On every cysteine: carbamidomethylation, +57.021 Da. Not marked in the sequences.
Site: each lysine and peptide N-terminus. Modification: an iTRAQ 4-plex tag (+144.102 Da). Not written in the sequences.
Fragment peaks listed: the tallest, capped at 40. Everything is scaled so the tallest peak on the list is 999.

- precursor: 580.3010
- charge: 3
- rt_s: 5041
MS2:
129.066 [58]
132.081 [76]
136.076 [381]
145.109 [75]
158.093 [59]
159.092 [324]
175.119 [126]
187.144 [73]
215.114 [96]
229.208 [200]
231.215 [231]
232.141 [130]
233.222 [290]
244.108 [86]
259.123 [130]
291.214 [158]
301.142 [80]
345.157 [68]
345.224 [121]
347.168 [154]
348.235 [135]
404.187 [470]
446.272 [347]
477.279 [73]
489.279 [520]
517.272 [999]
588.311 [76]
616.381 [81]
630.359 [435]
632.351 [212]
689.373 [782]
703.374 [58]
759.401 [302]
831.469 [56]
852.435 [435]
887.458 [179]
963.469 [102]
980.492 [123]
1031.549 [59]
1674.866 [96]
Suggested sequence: SDGILEQYGWTIGR
Conf.: 99%
PTMs: only the fixed ones | Chemical formula: C75[13C]3H119N20[15N]O24 | Calculated monoisotopic mass: 1737.8808 Da | Mass error: +0.2 ppm | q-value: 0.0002 | Residues the ladder does not order: I12-G13
Peak identities: {"136.08": "imm Y", "145.11": "whole tag", "158.09": "y1-NH3", "159.09": "imm W", "175.12": "y1", "215.11": "y2-NH3", "232.14": "b1", "244.11": "int. GW", "345.16": "int. GWT", "345.22": "y3", "347.17": "b2", "404.19": "b3", "446.27": "y4", "489.28": "a4", "517.27": "b4", "630.36": "b5", "632.35": "y5", "689.37": "y6", "759.40": "b6", "852.44": "y7", "887.46": "b7", "963.47": "y8-NH3", "980.49": "y8"}

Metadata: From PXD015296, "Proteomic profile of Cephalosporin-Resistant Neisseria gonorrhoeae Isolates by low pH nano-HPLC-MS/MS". Sample organism: Neisseria gonorrhoeae. enzyme=trypsin. The instrument used was Q Exactive.